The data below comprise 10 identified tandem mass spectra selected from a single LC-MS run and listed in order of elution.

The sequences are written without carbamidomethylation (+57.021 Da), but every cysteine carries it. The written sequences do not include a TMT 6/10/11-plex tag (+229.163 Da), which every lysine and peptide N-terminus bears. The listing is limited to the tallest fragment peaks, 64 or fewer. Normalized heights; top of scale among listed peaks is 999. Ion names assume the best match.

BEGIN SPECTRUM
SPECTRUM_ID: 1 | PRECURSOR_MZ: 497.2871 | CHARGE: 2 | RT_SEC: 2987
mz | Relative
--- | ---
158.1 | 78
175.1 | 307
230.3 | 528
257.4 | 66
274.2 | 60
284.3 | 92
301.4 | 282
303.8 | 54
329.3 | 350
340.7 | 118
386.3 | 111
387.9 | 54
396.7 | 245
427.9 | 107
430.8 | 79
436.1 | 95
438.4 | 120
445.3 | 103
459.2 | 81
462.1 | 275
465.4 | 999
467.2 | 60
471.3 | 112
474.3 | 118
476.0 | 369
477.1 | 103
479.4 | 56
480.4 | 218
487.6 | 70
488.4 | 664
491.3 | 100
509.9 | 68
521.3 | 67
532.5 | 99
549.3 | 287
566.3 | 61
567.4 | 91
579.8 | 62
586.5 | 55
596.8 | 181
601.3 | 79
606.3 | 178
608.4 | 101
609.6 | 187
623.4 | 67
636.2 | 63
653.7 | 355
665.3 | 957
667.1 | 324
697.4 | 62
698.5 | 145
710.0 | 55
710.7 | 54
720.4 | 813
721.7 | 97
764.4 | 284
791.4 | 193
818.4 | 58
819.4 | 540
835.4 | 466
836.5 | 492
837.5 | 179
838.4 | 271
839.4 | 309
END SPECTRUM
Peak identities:
y1 +R: 175.1
y2 +V: 274.2
y4 +GN: 445.3
y5 +Y: 608.4
y6 +G: 665.3
b1 +V: 329.3
b2 +G: 386.3
b3 +Y: 549.3
b4 +G: 606.3
b5 +N: 720.4
b6 +V: 819.4
y1-NH3: 158.1
a1: 301.4
a3: 521.3
p-H2O^2+: 488.4
Candidates, best first:
* VGYGNVR: 99%
Elemental formula: C41[13C]4H73N12[15N]O12
Bonds covered: 6 of 6
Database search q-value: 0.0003
Precursor neutral mass: 992.560 Da
Order taken from the database: none

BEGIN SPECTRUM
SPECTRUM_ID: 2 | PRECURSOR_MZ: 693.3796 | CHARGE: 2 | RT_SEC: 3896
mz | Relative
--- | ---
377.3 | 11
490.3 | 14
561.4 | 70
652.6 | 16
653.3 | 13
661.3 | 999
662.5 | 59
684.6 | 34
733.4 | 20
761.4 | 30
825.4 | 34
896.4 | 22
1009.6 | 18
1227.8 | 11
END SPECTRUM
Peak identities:
y3 +ANK: 561.4
y5 +GD: 733.4
b3 +M[+15.9949]LY: 653.3
b5 +GD: 825.4
p-H2O^2+: 684.6
Candidates, best first:
* M[+15.9949]LYGDANK: 90%
Elemental formula: C55[13C]8H102N12[15N]2O18S
Bonds covered: 2 of 7
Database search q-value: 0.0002
Precursor neutral mass: 1384.745 Da
Order taken from the database: M1-Y3, G4-D5, A6-K8

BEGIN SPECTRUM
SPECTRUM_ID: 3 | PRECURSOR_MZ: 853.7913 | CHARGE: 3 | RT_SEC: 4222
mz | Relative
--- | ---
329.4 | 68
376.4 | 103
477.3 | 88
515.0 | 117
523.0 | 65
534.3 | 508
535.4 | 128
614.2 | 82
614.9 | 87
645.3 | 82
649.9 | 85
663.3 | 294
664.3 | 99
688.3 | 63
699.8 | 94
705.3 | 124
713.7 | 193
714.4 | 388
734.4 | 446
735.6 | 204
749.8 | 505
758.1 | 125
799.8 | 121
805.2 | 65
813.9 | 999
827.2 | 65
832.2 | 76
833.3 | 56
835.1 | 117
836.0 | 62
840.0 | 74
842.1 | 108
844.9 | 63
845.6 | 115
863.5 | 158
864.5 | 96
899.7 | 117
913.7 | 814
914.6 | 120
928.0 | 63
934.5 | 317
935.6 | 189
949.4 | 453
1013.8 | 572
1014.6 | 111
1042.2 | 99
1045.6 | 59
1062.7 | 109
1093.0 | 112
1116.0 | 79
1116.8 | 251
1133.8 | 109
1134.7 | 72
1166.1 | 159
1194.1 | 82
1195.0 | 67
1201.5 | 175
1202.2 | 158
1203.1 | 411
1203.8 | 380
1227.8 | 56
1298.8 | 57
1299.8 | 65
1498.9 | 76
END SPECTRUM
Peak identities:
y1 +K: 376.4
y2 +T: 477.3
y3 +G: 534.3
y4 +E: 663.3
y5 +A: 734.4
y6 +E: 863.5
y7 +A: 934.5
y8 +Q: 1062.7
y16^2+: 928.0
y19^2+ +GYR: 1116.0
b1 +V: 329.4
b6: 899.7
b7^2+ +E: 515.0
b9 +AQ: 1227.8
b9^2+: 614.2
b10 +A: 1298.8
b10^2+: 649.9
b11^2+ +Q: 714.4
b12^2+ +A: 749.8
b13^2+ +Q: 813.9
b15^2+ +AE: 913.7
b16^2+ +A: 949.4
b17^2+ +E: 1013.8
b18^2+ +G: 1042.2
b19^2+ +T: 1093.0
y4-H2O: 645.3
y8-NH3: 1045.6
b4-NH3: 688.3
b14-H2O^2+: 840.0
y3 isotope: 535.4
y4 isotope: 664.3
y5 isotope: 735.6
y6 isotope: 864.5
y7 isotope: 935.6
Candidates, best first:
* VGYRPPEAQAQAQAEAEGTK: 99%
Elemental formula: C105[13C]8H181N29[15N]2O36
Bonds covered: 15 of 19
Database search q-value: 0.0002
Precursor neutral mass: 2558.352 Da
Order taken from the database: G2-R4, A8-Q9

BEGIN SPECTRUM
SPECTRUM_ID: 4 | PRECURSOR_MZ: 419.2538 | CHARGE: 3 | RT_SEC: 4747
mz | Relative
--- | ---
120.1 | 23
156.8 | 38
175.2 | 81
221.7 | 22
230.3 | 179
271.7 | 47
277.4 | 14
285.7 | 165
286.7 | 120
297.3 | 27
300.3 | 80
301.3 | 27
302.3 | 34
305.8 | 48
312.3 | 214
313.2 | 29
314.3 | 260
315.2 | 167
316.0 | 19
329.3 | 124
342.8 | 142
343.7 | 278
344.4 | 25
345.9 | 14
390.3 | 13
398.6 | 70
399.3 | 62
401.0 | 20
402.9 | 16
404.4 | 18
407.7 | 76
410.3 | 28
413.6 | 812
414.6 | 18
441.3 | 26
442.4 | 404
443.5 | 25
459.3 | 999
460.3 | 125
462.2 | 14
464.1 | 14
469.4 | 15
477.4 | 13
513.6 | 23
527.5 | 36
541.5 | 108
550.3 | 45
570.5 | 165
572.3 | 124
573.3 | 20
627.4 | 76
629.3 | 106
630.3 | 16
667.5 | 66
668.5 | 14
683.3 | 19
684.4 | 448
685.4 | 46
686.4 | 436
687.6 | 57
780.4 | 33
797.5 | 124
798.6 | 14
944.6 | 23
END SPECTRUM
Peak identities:
y1 +R: 175.2
y2 +H: 312.3
y2^2+: 156.8
y3 +F: 459.3
y3^2+: 230.3
y4 +L: 572.3
y5 +G: 629.3
y6 +G: 686.4
y6^2+: 343.7
y7^2+ +Q: 407.7
b1 +V: 329.3
b2 +L: 442.4
b3 +Q: 570.5
b3^2+: 285.7
b4 +G: 627.4
b4^2+: 314.3
b5 +G: 684.4
b5^2+: 342.8
b6 +L: 797.5
b7 +F: 944.6
b8^2+ +H: 541.5
y3-H2O: 441.3
b5-NH3: 667.5
p-H2O^3+: 413.6
imm F: 120.1
b2 isotope: 443.5
y3 isotope: 460.3
y4 isotope: 573.3
y5 isotope: 630.3
b5-NH3 isotope: 668.5
b5 isotope: 685.4
b6 isotope: 798.6
Candidates, best first:
* VLQGGLFHR: 99%
Elemental formula: C55[13C]4H95N16[15N]O13
Bonds covered: 8 of 8
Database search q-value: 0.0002
Precursor neutral mass: 1254.740 Da
Order taken from the database: none

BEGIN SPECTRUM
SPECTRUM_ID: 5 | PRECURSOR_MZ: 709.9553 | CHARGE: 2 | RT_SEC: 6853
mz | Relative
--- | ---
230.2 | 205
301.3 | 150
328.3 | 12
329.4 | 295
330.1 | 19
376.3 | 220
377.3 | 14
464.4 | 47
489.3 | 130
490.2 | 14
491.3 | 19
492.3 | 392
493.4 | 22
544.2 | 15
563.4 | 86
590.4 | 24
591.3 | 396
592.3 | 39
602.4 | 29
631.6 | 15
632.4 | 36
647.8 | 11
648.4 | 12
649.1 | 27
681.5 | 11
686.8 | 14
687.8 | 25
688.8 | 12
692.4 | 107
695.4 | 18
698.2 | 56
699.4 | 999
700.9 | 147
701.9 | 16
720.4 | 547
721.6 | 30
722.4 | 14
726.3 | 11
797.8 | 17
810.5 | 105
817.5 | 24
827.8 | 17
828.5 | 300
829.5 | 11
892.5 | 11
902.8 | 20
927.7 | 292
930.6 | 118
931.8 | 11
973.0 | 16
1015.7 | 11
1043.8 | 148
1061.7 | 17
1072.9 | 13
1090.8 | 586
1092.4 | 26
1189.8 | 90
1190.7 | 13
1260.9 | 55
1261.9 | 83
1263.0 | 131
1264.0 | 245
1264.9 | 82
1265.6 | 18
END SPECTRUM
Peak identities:
y1 +K: 376.3
y2 +L: 489.3
y3 +L: 602.4
y4 +P: 699.4
y5 +E: 828.5
y6 +V: 927.7
y7 +Y: 1090.8
b1 +V: 329.4
b2 +Y: 492.3
b3 +V: 591.3
b4 +E: 720.4
b5 +P: 817.5
b6 +L: 930.6
b7 +L: 1043.8
y5-H2O: 810.5
a1: 301.3
a3: 563.4
a4: 692.4
p-H2O^2+: 700.9
y1 isotope: 377.3
y2 isotope: 490.2
b2 isotope: 493.4
b3 isotope: 592.3
y5 isotope: 829.5
Candidates, best first:
* VYVEPLLK: 99%
Elemental formula: C63[13C]8H117N11[15N]2O16
Bonds covered: 7 of 7
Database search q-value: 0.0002
Precursor neutral mass: 1417.896 Da
Order taken from the database: none

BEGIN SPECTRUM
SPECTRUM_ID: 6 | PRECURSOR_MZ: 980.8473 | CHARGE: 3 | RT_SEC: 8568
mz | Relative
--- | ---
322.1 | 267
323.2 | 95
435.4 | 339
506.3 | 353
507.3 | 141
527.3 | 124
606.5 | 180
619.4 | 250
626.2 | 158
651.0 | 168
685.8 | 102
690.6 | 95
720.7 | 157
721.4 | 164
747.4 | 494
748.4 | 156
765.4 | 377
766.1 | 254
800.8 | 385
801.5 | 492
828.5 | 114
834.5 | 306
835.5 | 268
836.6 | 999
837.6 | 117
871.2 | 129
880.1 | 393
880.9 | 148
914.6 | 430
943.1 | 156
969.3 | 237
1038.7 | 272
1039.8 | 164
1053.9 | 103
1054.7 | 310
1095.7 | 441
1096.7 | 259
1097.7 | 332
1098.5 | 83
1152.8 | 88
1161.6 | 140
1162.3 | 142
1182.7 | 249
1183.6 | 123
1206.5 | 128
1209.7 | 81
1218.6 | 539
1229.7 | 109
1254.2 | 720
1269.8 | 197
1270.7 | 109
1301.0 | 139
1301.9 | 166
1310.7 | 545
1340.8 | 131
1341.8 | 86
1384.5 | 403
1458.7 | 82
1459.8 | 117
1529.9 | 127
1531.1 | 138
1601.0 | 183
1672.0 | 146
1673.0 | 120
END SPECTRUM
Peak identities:
y2 +FR: 322.1
y3 +L: 435.4
y4 +A: 506.3
y5 +L: 619.4
y6 +A: 690.6
y7 +G: 747.4
y8 +S: 834.5
y10 +GF: 1038.7
y11 +G: 1095.7
y12 +S: 1182.7
y13 +S: 1269.8
y14 +A: 1340.8
b3 +TPV: 527.3
b6 +VTT: 828.5
b10: 1229.7
b11^2+ +A: 651.0
b13 +SA: 1458.7
b14 +A: 1529.9
b14^2+: 765.4
b15 +A: 1601.0
b15^2+: 800.8
b16 +A: 1672.0
b16^2+: 836.6
b17^2+ +S: 880.1
b22^2+: 1097.7
b24^2+ +GA: 1161.6
b25^2+ +L: 1218.6
b27^2+ +AL: 1310.7
b17-H2O^2+: 871.2
b19-H2O^2+: 943.1
b24-H2O^2+: 1152.8
b18-H2O^2+ or a7: 914.6
y4 isotope: 507.3
y7 isotope: 748.4
y10 isotope: 1039.8
y11 isotope: 1096.7
y12 isotope: 1183.6
y13 isotope: 1270.7
y14 isotope: 1341.8
b14 isotope: 1531.1
b16 isotope: 1673.0
Candidates, best first:
* TPVVTTNESAASAAAASSGGFSGALALFR: 99%
Elemental formula: C125[13C]4H207N34[15N]O43
Bonds covered: 18 of 28
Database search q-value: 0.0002
Precursor neutral mass: 2939.520 Da
Order taken from the database: T1-V3, V4-T6, N7-A10, S12-A13, G20-F21, F28-R29

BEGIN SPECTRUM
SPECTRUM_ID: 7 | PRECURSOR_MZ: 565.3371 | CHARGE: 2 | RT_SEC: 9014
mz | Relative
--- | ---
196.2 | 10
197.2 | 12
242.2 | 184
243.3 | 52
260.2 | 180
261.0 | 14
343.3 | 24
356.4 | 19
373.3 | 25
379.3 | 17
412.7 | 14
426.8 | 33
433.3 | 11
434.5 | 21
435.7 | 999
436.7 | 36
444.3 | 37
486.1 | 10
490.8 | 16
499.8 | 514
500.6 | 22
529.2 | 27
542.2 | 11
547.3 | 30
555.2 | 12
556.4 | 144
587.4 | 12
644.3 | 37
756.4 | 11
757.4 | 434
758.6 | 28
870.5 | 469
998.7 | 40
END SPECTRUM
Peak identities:
y2 +QL: 260.2
y3 +L: 373.3
b1 +I: 343.3
b3 +EG: 529.2
b4 +D: 644.3
b5 +L: 757.4
b6 +L: 870.5
b7 +Q: 998.7
y2-H2O: 242.2
a2: 444.3
p-H2O^2+: 556.4
Candidates, best first:
* IEGDLLQL: 99%
Elemental formula: C48[13C]4H89N10[15N]O16
Bonds covered: 6 of 7
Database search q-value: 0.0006
Precursor neutral mass: 1128.660 Da
Order taken from the database: E2-G3

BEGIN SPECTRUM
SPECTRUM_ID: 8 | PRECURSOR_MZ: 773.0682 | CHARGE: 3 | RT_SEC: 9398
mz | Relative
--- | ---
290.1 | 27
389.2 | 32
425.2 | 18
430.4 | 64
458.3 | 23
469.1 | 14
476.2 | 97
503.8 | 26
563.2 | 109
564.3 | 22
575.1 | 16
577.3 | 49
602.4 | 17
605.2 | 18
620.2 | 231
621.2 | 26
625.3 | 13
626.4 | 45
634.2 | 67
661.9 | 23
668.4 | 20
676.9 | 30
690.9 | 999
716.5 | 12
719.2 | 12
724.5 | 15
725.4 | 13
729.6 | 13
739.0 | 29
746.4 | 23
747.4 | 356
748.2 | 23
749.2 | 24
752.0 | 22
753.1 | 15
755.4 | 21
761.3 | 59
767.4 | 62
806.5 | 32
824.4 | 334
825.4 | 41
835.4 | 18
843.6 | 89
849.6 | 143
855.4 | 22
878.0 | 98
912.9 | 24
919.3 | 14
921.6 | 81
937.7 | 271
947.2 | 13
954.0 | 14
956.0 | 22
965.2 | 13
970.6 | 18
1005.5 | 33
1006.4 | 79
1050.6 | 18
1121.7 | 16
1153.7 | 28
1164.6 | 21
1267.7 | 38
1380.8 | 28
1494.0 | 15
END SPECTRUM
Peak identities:
y2 +DR: 290.1
y3 +V: 389.2
y4 +S: 476.2
y5 +S: 563.2
y6 +G: 620.2
y8 +GF: 824.4
y9 +I: 937.7
y10 +I: 1050.6
y11 +N: 1164.6
b2 +SL: 430.4
b4 +PV: 626.4
b6 +GC: 843.6
b7 +Y: 1006.4
b8 +F: 1153.7
b9 +N: 1267.7
b10 +I: 1380.8
b10^2+: 690.9
b11^2+ +I: 747.4
b13^2+ +GF: 849.6
b14^2+ +G: 878.0
b15^2+ +S: 921.6
y4-H2O: 458.3
y8-H2O: 806.5
b16-H2O^2+: 956.0
y5 isotope: 564.3
y6 isotope: 621.2
Candidates, best first:
* SLPVGCYFNIIGFGSSVDR: 99%
Elemental formula: C102[13C]4H162N25[15N]O30S
Bonds covered: 13 of 18
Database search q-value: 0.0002
Precursor neutral mass: 2316.183 Da
Order taken from the database: S1-L2, P3-V4, G5-C6, G12-F13, D18-R19

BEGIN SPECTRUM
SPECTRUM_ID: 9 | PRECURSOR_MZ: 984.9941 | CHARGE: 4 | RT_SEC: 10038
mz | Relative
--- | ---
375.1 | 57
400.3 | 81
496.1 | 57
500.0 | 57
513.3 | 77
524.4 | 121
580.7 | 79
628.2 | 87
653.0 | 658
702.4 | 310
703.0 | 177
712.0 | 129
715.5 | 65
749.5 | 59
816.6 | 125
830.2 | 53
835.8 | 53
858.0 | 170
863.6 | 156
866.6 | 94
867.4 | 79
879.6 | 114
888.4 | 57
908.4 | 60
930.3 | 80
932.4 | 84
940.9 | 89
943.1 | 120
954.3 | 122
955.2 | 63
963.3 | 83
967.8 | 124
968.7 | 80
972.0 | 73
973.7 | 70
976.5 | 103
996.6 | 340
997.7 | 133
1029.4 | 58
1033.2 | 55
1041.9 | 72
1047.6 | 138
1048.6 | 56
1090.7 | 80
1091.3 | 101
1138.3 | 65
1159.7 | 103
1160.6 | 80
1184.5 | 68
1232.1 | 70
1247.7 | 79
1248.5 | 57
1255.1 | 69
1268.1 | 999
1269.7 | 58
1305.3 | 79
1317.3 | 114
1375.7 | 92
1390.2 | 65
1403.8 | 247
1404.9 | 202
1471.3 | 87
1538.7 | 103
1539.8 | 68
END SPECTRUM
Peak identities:
y4: 400.3
y5 +L: 513.3
y7 +SD: 715.5
y10 +PAL: 996.6
y11 +Y: 1159.7
y17^2+: 940.9
y20^2+ +GIE: 1090.7
y24^2+: 1317.3
b5: 863.6
b6 +L: 976.5
b7 +A: 1047.6
b7^2+: 524.4
b9^2+ +QE: 653.0
b10 +V: 1403.8
b10^2+: 702.4
b13^2+ +PAW: 879.6
b23^2+: 1471.3
y10 isotope: 997.7
b7 isotope: 1048.6
y11 isotope: 1160.6
b10 isotope: 1404.9
Candidates, best first:
* QYNLDLAQEVPAWGIEYQSDVEYPALSDLGPAR: 90%
Elemental formula: C175[13C]4H267N42[15N]O57
Bonds covered: 12 of 32
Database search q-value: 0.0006
Precursor neutral mass: 3935.947 Da
Order taken from the database: Q1-D5, Q8-E9, P11-W13, G14-E16, Y17-E22, P24-L26, S27-D28, G30-R33

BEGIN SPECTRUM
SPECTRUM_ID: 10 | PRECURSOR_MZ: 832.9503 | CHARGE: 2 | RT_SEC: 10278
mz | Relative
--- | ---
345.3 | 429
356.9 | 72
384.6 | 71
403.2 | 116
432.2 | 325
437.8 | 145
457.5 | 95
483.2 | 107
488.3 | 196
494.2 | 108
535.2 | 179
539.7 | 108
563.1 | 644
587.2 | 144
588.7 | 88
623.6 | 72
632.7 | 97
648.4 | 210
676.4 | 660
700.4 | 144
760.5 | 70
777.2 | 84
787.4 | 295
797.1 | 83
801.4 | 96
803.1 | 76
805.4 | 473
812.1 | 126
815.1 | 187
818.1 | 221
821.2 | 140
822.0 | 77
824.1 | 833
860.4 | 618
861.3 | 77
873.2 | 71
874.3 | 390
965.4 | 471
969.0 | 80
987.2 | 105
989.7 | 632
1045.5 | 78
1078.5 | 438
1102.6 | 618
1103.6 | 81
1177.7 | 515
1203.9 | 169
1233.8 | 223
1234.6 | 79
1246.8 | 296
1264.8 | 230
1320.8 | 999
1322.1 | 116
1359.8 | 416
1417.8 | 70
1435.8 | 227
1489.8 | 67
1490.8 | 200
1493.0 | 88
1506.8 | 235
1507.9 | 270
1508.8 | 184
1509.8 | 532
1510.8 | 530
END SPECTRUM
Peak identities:
y4: 488.3
y5 +V: 587.2
y6 +I: 700.4
y7 +C: 860.4
y8 +E: 989.7
y9 +I: 1102.6
y10 +M: 1233.8
y11 +S: 1320.8
b1 +D: 345.3
b2 +S: 432.2
b3 +M: 563.1
b4 +I: 676.4
b5 +E: 805.4
b6 +C: 965.4
b7 +I: 1078.5
b8 +V: 1177.7
b9 +S: 1264.8
b11 +LL: 1490.8
b5-H2O: 787.4
b10-H2O: 1359.8
a3: 535.2
a4: 648.4
p-H2O^2+: 824.1
y7 isotope: 861.3
y9 isotope: 1103.6
y10 isotope: 1234.6
Candidates, best first:
* DSMIECIVSLLR: 99%
Elemental formula: C68[13C]4H126N17[15N]O22S2
Bonds covered: 10 of 11
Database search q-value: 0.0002
Precursor neutral mass: 1663.886 Da
Order taken from the database: none

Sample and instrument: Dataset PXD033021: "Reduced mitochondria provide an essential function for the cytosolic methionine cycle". Organism(s): Paratrimastix pyriformis. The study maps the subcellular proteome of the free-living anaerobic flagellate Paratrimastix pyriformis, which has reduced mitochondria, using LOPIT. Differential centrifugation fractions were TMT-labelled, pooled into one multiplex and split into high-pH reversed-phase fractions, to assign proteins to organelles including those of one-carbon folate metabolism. The sample: material: cells; tmt channels: differential centrifugation subcellular fractions (LOPIT). Protease used: trypsin. Acquisition: CID on Orbitrap Fusion. Fragments were measured at unit resolution, so match them within 0.5 m/z.